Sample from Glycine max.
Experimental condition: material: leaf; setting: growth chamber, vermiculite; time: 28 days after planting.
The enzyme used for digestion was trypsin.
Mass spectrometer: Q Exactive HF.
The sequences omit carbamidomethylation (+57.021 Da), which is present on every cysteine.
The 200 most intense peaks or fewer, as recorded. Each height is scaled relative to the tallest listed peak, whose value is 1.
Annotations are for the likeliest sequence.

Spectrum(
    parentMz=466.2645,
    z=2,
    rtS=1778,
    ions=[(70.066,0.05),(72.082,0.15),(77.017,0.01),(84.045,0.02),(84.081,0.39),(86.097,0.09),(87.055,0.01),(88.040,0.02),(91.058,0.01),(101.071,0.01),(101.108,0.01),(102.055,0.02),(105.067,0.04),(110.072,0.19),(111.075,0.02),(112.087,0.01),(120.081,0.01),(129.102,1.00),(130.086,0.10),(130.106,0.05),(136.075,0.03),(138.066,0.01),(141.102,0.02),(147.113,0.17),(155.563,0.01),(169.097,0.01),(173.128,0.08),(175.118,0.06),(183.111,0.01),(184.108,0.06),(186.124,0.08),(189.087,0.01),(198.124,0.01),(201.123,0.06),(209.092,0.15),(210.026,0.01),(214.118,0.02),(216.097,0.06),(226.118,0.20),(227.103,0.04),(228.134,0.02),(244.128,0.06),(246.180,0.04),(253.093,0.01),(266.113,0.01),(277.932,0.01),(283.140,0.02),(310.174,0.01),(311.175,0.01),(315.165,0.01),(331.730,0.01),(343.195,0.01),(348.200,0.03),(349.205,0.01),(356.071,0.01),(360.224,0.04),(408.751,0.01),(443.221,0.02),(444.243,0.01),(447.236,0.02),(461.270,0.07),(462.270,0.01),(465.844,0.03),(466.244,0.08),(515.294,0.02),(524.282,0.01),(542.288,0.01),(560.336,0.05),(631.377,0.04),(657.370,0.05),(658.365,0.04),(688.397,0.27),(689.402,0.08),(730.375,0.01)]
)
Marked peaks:
y(1)	147.113
y(2)	246.180
y(3)	360.224
y(4)	461.270
y(5)	560.336
y(6)	631.377
y(7)	688.397
y(8) 2+	408.751
b(2)	244.128
y(1)-H2O	129.102
y(1)-NH3	130.086
y(3)-NH3	343.195
y(4)-NH3	444.243
b(2)-H2O	226.118
b(2)-NH3	227.103
b(3)-H2O	283.140
a(1)	88.040
internal-GAV	228.134
internal-VTN	315.165
imm V	72.082
imm K-NH3	84.081
imm N	87.055
imm K	101.108
y(1)-H2O 13C	130.106
y(4) 13C	462.270
y(7) 13C	689.402
Best candidate: DKGAVTNVK, 0.99
Monoisotopic mass: 930.5134 Da
Mass error: +1.1 ppm
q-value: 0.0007
Observed mass: 930.514 Da
Order taken from the database: none